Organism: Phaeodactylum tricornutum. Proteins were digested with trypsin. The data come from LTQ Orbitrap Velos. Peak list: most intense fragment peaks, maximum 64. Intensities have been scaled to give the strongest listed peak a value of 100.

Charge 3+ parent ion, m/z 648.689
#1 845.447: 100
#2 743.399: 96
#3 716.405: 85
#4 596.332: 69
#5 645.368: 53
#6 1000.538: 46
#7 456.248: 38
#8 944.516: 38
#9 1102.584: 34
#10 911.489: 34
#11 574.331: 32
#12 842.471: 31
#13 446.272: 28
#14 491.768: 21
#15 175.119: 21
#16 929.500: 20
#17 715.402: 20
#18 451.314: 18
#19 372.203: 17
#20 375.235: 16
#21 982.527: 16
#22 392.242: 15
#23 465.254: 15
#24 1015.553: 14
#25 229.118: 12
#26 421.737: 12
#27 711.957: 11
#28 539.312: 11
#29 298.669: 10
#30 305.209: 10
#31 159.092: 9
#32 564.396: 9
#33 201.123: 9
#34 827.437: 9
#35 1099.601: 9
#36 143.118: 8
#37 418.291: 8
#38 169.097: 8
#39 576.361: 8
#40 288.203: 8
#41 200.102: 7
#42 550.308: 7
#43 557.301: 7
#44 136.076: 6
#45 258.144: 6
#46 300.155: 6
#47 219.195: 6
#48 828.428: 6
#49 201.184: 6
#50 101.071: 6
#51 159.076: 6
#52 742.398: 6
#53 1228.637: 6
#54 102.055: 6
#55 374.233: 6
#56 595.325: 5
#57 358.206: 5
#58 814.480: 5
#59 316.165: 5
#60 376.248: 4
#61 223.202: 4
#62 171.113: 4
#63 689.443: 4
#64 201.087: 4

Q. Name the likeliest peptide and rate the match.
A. [iTRAQ8plex]-SFGFVSAVEAAQASIR
Match confidence: 99%

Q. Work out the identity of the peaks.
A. 101.071 is Imm-Q; 102.055 is Imm-E; 143.118 is int. AV-CO; 159.076 is int. SA; 171.113 is int. AV; 175.119 is y1+; 200.102 is int. AQ; 201.087 is int. EA; 201.123 is int. SI; 229.118 is int. VE; 258.144 is int. VSA; 288.203 is y2+; 300.155 is int. AVE; 358.206 is y3-NH3+; 375.235 is y3+; 392.242 is b1+; 446.272 is y4+; 539.312 is b2+; 557.301 is y5-NH3+; 574.331 is y5+; 596.332 is b3+; 645.368 is y6+; 716.405 is y7+; 743.399 is b4+; 814.480 is a5+; 827.437 is y8-H2O+; 828.428 is y8-NH3+; 842.471 is b5+; 845.447 is y8+; 911.489 is b6-H2O+; 929.500 is b6+; 944.516 is y9+; 982.527 is b7-H2O+; 1000.538 is b7+; 1015.553 is y10+; 1099.601 is b8+; 1102.584 is y11+

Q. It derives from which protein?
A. Pyrophosphate-dependent phosphofructose kinase (PFK_1, B7GE27), residues 330 to 345; it is shared, with other genes numbering 1.

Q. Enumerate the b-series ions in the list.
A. b1, b2, b3, b4, b5, b6, b7 and b8.

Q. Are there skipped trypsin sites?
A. None.